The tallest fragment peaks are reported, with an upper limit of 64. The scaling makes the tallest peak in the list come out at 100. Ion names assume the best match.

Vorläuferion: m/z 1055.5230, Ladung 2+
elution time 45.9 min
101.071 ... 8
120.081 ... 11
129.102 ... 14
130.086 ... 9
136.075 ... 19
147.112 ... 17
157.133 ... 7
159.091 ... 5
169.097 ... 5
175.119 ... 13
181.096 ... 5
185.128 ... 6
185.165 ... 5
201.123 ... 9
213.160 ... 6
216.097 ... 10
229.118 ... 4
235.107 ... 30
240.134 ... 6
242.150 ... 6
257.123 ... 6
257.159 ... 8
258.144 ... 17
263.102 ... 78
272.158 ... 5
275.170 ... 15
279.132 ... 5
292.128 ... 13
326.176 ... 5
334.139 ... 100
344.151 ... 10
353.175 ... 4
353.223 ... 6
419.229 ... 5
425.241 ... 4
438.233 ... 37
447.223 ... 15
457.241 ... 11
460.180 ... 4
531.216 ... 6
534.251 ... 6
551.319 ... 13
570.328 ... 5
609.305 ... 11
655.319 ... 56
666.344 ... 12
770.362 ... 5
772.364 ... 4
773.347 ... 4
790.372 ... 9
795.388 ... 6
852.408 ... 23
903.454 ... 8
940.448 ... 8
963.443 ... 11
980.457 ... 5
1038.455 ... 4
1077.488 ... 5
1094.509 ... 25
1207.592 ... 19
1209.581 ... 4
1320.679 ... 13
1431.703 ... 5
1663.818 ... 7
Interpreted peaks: 101.071 [Q immonium] | 120.081 [F immonium] | 129.102 [y1-18] | 130.086 [y1-17] | 136.075 [Y immonium] | 147.112 [y1] | 157.133 [internal-AI-28] | 185.128 [internal-AI] | 201.123 [internal-IS] | 216.097 [internal-SQ] | 229.118 [internal-DI] | 235.107 [a2] | 242.150 [internal-QL] | 257.123 [internal-QQ] | 257.159 [y2-18] | 258.144 [y2-17] | 263.102 [b2] | 272.158 [internal-AIS] | 275.170 [y2] | 292.128 [internal-YQ] | 334.139 [b3] | 419.229 [a4] | 438.233 [y3] | 447.223 [b4] | 457.241 [internal-ISQQ] | 534.251 [b5] | 551.319 [y4] | 666.344 [y5] | 772.364 [b7-18] | 773.347 [b7-17] | 790.372 [b7] | 795.388 [y6] | 852.408 [y7] | 903.454 [b8] | 963.443 [y8-17] | 980.457 [y8] | 1077.488 [y9-17] | 1094.509 [y9] | 1207.592 [y10] | 1320.679 [y11] | 1431.703 [y12-17] | 1663.818 [y14]
What it could be: {"DFAISQQLLNQGEDIYQK": 0.99}
Modifications: none
Formula: C93H144N24O32
Monoisotopic mass: 2109.0378 Da
Protein match: GST C-terminal domain-containing protein (PCOR1329_LOCUS4175, A0ABN9PQX9)
Location: 136-153
Precursor neutral mass: 2109.031 Da
Residues the ladder does not order: D1-F2

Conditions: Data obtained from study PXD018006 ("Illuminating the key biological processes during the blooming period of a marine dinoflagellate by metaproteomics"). Sample organism: Prorocentrum donghaiense. The sample: material: cells (field phytoplankton); setting: coastal sea, dinoflagellate bloom area; extract: tryptic peptides, high-pH reversed-phase fraction. Proteolytic enzyme: trypsin. Measured on Q Exactive HF (HCD).